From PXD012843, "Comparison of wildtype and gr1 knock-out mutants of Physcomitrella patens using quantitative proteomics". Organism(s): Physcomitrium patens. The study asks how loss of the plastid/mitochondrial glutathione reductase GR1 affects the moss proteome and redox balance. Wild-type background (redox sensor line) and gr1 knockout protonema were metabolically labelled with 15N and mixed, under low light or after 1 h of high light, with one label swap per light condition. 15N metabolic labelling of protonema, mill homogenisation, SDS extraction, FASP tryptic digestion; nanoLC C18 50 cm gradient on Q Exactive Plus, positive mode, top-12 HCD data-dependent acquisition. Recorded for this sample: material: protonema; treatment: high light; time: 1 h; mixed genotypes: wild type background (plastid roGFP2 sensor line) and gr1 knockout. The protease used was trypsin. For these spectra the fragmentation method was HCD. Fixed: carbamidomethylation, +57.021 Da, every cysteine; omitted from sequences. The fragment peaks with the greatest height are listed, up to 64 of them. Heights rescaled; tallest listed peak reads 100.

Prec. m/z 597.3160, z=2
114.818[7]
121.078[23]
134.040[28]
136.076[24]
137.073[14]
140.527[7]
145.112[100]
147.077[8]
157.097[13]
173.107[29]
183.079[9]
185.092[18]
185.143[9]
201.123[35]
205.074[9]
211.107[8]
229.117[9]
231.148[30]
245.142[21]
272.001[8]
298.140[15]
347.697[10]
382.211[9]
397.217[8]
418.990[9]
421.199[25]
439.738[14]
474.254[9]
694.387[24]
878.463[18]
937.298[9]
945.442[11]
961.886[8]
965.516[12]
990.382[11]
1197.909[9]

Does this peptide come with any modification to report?
No, none to report.

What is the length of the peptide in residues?
Number of residues: 11.

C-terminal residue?
Glutamine, i.e. Q.

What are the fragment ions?
147.077 → y_1
397.217 → y_3
694.387 → y_6
347.697 → y_6^2
878.463 → y_8
439.738 → y_8^2
965.516 → y_9
229.117 → b_2
382.211 → y_7-H2O^2
474.254 → y_9-H2O^2
211.107 → b_2-H2O
298.140 → b_3-H2O
201.123 → a_2

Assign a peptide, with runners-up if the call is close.
EVSPSPSLHIQ
Confidence: confident

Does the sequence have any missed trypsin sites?
No missed sites.

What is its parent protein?
Uncharacterized protein (LOC112273282, A0A2K1IUH4), residues 436 to 446.

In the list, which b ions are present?
b2.